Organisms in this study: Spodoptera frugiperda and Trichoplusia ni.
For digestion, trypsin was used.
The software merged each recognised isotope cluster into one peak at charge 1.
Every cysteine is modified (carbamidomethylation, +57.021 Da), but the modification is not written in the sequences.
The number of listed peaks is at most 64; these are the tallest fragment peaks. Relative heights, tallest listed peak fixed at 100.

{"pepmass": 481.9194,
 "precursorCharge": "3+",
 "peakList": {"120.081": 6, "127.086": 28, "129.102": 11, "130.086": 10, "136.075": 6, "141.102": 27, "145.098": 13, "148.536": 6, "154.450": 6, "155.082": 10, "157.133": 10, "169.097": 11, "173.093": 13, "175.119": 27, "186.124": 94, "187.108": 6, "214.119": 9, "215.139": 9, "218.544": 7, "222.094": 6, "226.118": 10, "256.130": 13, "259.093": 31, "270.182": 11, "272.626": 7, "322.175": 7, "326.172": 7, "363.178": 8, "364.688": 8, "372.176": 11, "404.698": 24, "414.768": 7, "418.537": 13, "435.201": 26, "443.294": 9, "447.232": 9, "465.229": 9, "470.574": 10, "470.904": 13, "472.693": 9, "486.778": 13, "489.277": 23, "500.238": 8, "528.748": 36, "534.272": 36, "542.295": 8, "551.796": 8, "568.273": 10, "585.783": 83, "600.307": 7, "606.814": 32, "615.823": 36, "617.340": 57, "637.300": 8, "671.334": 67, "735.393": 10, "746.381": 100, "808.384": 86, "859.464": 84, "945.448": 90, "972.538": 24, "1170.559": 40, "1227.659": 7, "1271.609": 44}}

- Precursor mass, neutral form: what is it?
  Taking the proton mass 1.00728 off the m/z and then multiplying by 3 gives 1442.736 Da.

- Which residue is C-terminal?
  K = lysine.

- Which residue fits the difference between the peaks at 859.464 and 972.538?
  gap=113.074; residue=leucine or isoleucine (L/I); residue mass=113.084

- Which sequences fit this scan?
  * NVEELIEQGREK 0.99

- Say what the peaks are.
  489.277 y4
617.340 y5
746.381 y6
859.464 y7
972.538 y8
486.778 y8^2
615.823 y10^2
214.119 b2
129.102 y1-18
130.086 y1-17
600.307 y5-17
364.688 y6-18^2
542.295 y9-18^2
606.814 y10-18^2
186.124 a2
372.176 EEL internal